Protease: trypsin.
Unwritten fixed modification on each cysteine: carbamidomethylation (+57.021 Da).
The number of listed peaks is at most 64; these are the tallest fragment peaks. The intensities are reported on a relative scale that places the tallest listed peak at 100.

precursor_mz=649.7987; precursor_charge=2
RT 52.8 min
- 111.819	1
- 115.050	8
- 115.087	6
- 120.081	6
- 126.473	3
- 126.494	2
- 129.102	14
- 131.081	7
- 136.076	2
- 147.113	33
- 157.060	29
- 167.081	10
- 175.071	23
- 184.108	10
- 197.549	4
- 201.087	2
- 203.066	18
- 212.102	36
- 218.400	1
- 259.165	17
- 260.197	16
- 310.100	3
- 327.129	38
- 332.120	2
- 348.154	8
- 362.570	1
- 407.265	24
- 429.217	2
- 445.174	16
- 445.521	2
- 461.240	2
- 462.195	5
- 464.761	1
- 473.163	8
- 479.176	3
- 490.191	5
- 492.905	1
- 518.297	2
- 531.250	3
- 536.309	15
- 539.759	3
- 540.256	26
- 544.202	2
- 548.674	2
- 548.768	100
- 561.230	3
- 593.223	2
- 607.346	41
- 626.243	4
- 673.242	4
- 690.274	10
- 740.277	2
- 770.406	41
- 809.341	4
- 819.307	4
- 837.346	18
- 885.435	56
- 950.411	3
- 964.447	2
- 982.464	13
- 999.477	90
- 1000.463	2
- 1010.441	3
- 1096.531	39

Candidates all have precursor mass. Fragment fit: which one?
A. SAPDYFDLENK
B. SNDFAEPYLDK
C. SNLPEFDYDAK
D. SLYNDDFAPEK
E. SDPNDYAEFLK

Pick E, SDPNDYAEFLK.

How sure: 99%
Peak identities: 147.113 y1 +K, 260.197 y2 +L, 407.265 y3 +F, 536.309 y4 +E, 607.346 y5 +A, 770.406 y6 +Y, 885.435 y7 +D, 999.477 y8 +N, 1096.531 y9 +P, 548.768 y9++, 203.066 b2 +SD, 129.102 y1-H2O, 518.297 y4-H2O, 539.759 y9-H2O++, 540.256 y9-NH3++, 175.071 a2, 184.108 PN-CO internal, 201.087 AE internal, 212.102 PN internal, 327.129 DPN internal, 348.154 AEF internal, 461.240 AEFL internal, 479.176 DYAE internal, 490.191 PNDY internal, 561.230 PNDYA internal, 690.274 PNDYAE internal, 120.081 Imm-F, 136.076 Imm-Y